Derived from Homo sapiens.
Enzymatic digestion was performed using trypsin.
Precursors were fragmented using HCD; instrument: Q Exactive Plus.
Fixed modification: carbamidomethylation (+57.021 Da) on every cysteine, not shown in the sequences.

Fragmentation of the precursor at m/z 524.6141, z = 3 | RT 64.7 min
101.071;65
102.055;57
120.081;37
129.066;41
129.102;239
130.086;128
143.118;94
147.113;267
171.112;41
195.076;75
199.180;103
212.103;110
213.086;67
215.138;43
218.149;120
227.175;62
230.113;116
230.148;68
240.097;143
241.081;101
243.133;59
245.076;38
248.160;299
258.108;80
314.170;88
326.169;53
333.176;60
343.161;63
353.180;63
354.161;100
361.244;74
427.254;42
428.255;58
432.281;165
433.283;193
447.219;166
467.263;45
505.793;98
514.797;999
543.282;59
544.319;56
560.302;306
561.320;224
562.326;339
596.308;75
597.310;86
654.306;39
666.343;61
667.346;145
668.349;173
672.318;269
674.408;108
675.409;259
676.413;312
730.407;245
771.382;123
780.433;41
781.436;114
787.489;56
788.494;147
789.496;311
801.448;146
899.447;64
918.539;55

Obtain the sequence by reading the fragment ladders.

Since the precursor at m/z 524.6141 has charge 3+, its neutral mass is 1570.820 Da.

y series, C-terminal end first, starting from the mass of water plus a proton (19.018):
y1 147.113: +128.095 = K
y2 218.149: +71.036 = A
y3 333.176: +115.027 = D
y4 447.219: +114.043 = N
y5 560.302: +113.083 = L/I
y7 730.407: +170.105 = a gap that may be A + V, or G + L/I (this step gives no order)
y8 801.448: +71.041 = A
From the last y ion up to MH+: 770.38 = a gap, not read here

The b series is read from the N-terminus and starts from a proton (1.007):
b 672.318: +671.311 = a gap, not read here
b 771.382: +99.064 = V
b 899.447: +128.065 = a gap that may be Q, or A + G (this step gives no order)

The complement of y 730.407 lies 57.02 from b 899.447: G
The complement of y 560.302 lies 113.09 from b 899.447: L/I

So far the sequence reads [671.311]VAGLLNDAK, with masses in place of the unread parts. L is written for L/I.

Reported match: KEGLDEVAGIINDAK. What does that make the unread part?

KEGLDE accounts for the 671.311 gap (calc. 671.313).
Peptide mass: 1570.820 Da (calculated).

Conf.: 0.99
What each peak is:
560.302	y5
672.318	b6
147.113	y1
730.407	y7
129.102	y1-18
447.219	y4
801.448	y8
130.086	y1-17
771.382	b7
218.149	y2
230.148	a2
899.447	b9
343.161	int IND
333.176	y3
102.055	Imm-E
654.306	b6-18